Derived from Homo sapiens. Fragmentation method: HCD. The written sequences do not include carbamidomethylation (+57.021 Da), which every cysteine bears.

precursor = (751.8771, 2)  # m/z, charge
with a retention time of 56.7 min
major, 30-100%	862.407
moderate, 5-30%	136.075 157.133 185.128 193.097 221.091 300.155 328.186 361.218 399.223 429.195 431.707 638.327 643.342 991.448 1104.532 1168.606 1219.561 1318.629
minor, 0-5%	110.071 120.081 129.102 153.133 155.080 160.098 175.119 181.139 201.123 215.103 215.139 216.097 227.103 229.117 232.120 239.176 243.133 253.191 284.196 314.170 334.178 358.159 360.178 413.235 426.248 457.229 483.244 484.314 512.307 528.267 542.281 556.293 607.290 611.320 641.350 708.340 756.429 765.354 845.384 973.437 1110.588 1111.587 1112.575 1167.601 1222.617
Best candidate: ALVDLEPGTMDSVR [99%]
Modifications: none; Theoretical neutral mass: 1501.7446 Da; Error: -3.3 ppm; Bond coverage: 10 of 13; Taxon: Homo sapiens; Observed mass: 1501.740 Da
Fragment ions: [(155.080, "PG internal"), (157.133, "a2"), (175.119, "y1"), (185.128, "b2"), (201.123, "DL-CO internal"), (215.103, "VD internal"), (215.139, "LE-CO internal"), (227.103, "EP internal"), (229.117, "DL internal"), (243.133, "LE internal"), (284.196, "b3"), (328.186, "LVD internal"), (358.159, "DLE internal"), (361.218, "y3"), (399.223, "b4"), (431.707, "y8++"), (457.229, "VDLE internal"), (484.314, "a5"), (512.307, "b5"), (607.290, "y5"), (641.350, "b6"), (708.340, "y6"), (765.354, "y7"), (845.384, "y8-NH3"), (862.407, "y8"), (973.437, "y9-H2O"), (991.448, "y9"), (1104.532, "y10"), (1219.561, "y11"), (1318.629, "y12")]